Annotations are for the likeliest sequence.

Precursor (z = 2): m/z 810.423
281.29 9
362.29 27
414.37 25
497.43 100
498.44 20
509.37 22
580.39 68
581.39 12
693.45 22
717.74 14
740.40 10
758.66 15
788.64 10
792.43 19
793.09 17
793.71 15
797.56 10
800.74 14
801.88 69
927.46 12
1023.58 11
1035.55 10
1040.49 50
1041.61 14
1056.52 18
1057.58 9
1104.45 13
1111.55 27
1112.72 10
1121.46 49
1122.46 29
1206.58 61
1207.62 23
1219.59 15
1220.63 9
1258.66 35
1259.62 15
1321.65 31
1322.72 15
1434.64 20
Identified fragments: 281.29 -> b3-H2O, 362.29 -> y3, 414.37 -> b4, 509.37 -> y4, 580.39 -> y5, 581.39 -> y5 isotope, 693.45 -> y6, 717.74 -> y13^2, 927.46 -> b9, 1023.58 -> b10-NH3, 1035.55 -> y9, 1040.49 -> b10, 1041.61 -> b10 isotope, 1111.55 -> b11, 1112.72 -> b11 isotope, 1206.58 -> y11, 1207.62 -> y11 isotope, 1258.66 -> b12, 1259.62 -> b12 isotope, 1321.65 -> y12, 1322.72 -> y12 isotope, 1434.64 -> y13
Assignment: GKLDGNNDLIAFSQK
Probability: 0.99
Modified residues: none; Theoretical neutral mass: 1618.8315 Da; Cleavages seen: 8 of 14; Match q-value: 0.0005; Precursor neutral mass: 1618.831 Da; Stretches of unproven order: G1-K2, G5-N6, N7-L9, S13-K15

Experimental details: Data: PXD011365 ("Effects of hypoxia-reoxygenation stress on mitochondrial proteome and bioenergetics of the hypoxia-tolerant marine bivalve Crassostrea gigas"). In terms of species, the sample is from Magallana gigas. The peptides come from proteins digested with trypsin. Acquired with CID fragmentation. Fragments were measured at unit resolution, so match them within 0.5 m/z.